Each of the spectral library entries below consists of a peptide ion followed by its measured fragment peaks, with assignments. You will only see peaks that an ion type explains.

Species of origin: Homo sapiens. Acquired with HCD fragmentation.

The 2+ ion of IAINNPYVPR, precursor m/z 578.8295
136.075=47.3 <immonium Y>
157.133=40.5 <a(2)+>
175.119=23.0 <y(1)+>
185.128=50.1 <b(2)+>
255.144=23.2 <y(2)-NH3+>
272.171=56.3 <y(2)+>
316.184=11.1 <y(5)++>
371.239=14.7 <y(3)+>
534.302=18.2 <y(4)+>
631.354=100.0 <y(5)+>
745.396=28.1 <y(6)+>
859.439=84.5 <y(7)+>
972.531=30.8 <y(8)+>
1043.563=20.5 <y(9)+>
Estimated probability: 0.99

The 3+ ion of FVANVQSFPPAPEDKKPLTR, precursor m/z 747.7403
120.081=48.7 <immonium F>
175.119=2.9 <y(1)+>
186.089=10.3 <int AN>
215.140=3.2 <int LT>
219.150=25.8 <a(2)+>
247.145=18.1 <b(2)+>
266.150=5.2 <int PPA>
285.156=7.2 <int VAN>
318.182=4.7 <b(3)+>
413.220=3.3 <int FPPA>
415.198=4.3 <b(4)-NH3+>
432.226=7.9 <b(4)+>
503.297=2.9 <a(5)+>
514.274=2.9 <b(5)-NH3+>
531.296=6.8 <b(5)+>
542.314=12.4 <y(9)++>
577.829=2.9 <y(10)++>
607.275=5.2 <int PPAPED>
614.401=3.5 <y(5)+>
626.360=7.8 <y(11)++>
674.885=100.0 <y(12)++>
742.498=11.3 <y(6)+>
791.938=12.3 <y(14)++>
846.959=5.1 <y(15)-H2O++>
847.457=17.0 <y(15)-NH3++>
855.965=9.1 <y(15)++>
905.499=4.1 <y(16)++>
998.049=6.7 <y(18)++>
1083.618=14.1 <y(9)+>
1251.710=15.9 <y(11)+>
1348.760=15.9 <y(12)+>
Estimated probability: 0.99

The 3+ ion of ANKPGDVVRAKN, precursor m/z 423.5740
133.060=16.0 <y(1)+>
155.081=4.7 <int PG>
158.092=2.6 <a(2)+>
169.060=5.5 <b(2)-NH3+>
186.087=8.0 <b(2)+>
226.118=30.1 <b(5)-NH3++>
243.144=8.2 <y(2)-H2O+>
270.108=7.7 <int PGD>
296.171=2.2 <b(3)-H2O+>
297.155=8.6 <b(3)-NH3+>
343.718=5.4 <y(6)++>
361.879=5.1 <y(10)+++>
369.176=3.3 <int PGDV>
399.893=7.7 <y(11)+++>
417.897=17.5 <p-NH3+++>
429.742=5.0 <y(8)++>
455.309=2.1 <int VRAK>
460.751=2.3 <b(9)-NH3++>
469.261=2.9 <b(9)++>
469.755=22.2 <y(9)-NH3++>
478.268=100.0 <y(9)++>
488.292=4.9 <y(4)+>
533.311=2.3 <y(10)-H2O++>
533.802=6.3 <y(10)-NH3++>
542.315=22.9 <y(10)++>
560.313=2.2 <b(11)-NH3++>
566.252=2.3 <b(6)-NH3+>
568.827=2.1 <b(11)++>
570.333=4.5 <y(5)-NH3+>
583.279=3.6 <b(6)+>
587.361=8.7 <y(5)+>
590.823=2.3 <y(11)-NH3++>
599.338=3.2 <y(11)++>
669.401=2.1 <y(6)-NH3+>
686.428=5.7 <y(6)+>
801.455=5.8 <y(7)+>
858.476=22.9 <y(8)+>
938.505=3.4 <y(9)-NH3+>
955.529=10.3 <y(9)+>
Estimated probability: 0.99

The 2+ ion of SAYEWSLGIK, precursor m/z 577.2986
129.102=6.0 <y(1)-H2O+>
130.087=6.8 <y(1)-NH3+>
131.082=44.0 <a(2)+>
136.076=100.0 <immonium Y>
147.113=10.3 <y(1)+>
159.077=20.1 <b(2)+>
159.092=7.5 <immonium W>
173.128=1.3 <int SL-CO>
201.124=2.9 <int SL>
207.113=6.6 <int AY-CO>
235.108=3.4 <int AY>
258.145=1.1 <int SLG>
260.197=3.6 <y(2)+>
265.118=27.0 <int YE-CO>
293.113=24.2 <int YE>
304.130=1.4 <b(3)-H2O+>
317.219=19.3 <y(3)+>
322.140=10.1 <b(3)+>
371.229=1.7 <int SLGI>
385.150=1.4 <int EWS-H2O>
403.162=1.3 <int EWS>
430.304=10.5 <y(4)+>
444.225=3.6 <int WSLG>
451.183=4.8 <b(4)+>
479.195=1.3 <int YEW>
498.265=5.6 <y(8)++>
517.336=27.1 <y(5)+>
685.410=1.7 <y(6)-H2O+>
703.414=84.7 <y(6)+>
814.444=10.0 <y(7)-H2O+>
832.457=57.9 <y(7)+>
977.510=1.4 <y(8)-H2O+>
995.520=46.7 <y(8)+>
1066.562=3.2 <y(9)+>
Estimated probability: 0.99

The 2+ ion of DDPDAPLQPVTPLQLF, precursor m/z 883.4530
101.071=8.1 <immonium Q>
120.081=5.9 <immonium F>
166.086=14.2 <y(1)+>
183.149=11.4 <int PL-CO>
197.129=3.3 <int PV>
211.144=17.4 <int PL>
213.087=23.4 <int DP>
214.155=4.0 <int LQ-CO>
231.061=3.0 <b(2)+>
242.150=7.7 <int LQ>
279.170=20.0 <y(2)+>
284.124=24.8 <int PDA>
298.176=6.8 <int PVT>
328.113=3.3 <b(3)+>
339.203=100.0 <int PLQ>
389.219=6.8 <y(3)-H2O+>
399.152=4.4 <int DPDA>
407.226=6.1 <y(3)+>
410.240=3.3 <int APLQ>
425.129=4.1 <b(4)-H2O+>
440.250=11.4 <int TPLQ>
443.141=8.1 <b(4)+>
452.287=18.9 <int PLQL>
486.183=3.2 <a(5)+>
494.261=6.3 <int PDAPL>
496.164=3.2 <b(5)-H2O+>
508.313=8.8 <int PVTPL>
514.178=44.7 <b(5)+>
535.323=8.8 <int PLQPV>
611.231=5.3 <b(6)+>
617.365=45.0 <y(5)+>
622.320=13.9 <int PDAPLQ>
636.371=36.1 <int PLQPVT>
718.412=18.4 <y(6)+>
724.316=7.8 <b(7)+>
824.373=3.8 <a(8)+>
834.366=5.1 <b(8)-H2O+>
835.351=5.6 <b(8)-NH3+>
852.372=49.5 <b(8)+>
896.527=3.2 <y(8)-H2O+>
914.534=50.8 <y(8)+>
1048.492=4.2 <b(10)+>
1149.538=6.7 <b(11)+>
1252.731=8.2 <y(11)+>
Estimated probability: 0.99